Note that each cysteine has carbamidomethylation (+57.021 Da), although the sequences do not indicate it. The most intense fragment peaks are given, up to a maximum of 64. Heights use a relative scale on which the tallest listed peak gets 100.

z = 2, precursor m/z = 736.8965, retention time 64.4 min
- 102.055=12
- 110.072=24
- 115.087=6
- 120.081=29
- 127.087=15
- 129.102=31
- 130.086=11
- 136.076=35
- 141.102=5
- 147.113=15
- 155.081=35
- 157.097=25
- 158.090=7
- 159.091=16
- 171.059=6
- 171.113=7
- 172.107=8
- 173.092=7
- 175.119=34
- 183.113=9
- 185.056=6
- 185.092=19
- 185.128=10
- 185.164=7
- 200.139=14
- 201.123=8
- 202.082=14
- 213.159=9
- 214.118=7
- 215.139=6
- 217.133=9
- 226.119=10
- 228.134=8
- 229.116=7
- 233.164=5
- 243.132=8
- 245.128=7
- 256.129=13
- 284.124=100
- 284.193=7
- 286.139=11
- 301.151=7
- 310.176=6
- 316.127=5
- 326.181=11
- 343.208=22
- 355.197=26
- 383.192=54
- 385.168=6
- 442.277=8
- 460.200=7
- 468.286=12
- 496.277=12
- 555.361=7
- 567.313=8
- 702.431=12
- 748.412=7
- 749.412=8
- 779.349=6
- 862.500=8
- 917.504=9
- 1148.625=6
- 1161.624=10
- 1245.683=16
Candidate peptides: not identified
Measured neutral mass: 1471.778 Da

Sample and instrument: Protein digestion was performed with trypsin. Fragmentation was carried out by HCD.